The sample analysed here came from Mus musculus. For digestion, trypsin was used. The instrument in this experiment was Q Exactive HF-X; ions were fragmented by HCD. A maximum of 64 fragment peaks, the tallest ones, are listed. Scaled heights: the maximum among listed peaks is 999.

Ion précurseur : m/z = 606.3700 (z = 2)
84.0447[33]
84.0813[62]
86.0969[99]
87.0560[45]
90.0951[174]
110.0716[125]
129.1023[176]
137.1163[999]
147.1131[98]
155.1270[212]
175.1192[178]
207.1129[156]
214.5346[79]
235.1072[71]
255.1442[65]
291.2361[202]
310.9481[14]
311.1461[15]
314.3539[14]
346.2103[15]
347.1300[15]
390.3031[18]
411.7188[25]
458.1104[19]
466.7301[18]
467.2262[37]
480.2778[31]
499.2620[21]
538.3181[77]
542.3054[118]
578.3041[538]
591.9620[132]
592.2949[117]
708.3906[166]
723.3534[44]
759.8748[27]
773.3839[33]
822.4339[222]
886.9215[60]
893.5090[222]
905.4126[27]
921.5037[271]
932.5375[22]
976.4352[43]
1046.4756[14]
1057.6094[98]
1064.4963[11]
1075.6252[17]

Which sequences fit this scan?
LR(+10.01)AEIDNVK(+8.01)K(+8.01), 0.99

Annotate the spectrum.
137.12 y1-18 | 921.50 b8 | 893.51 a8 | 822.43 b7 | 155.13 y1 | 291.24 y2 | 708.39 b6 | 86.10 immonium L/I | 1057.61 b9 | 87.06 immonium N | 84.04 immonium E-18 | 480.28 b4 | 411.72 b7(2+) | 932.54 y8 | 390.30 y3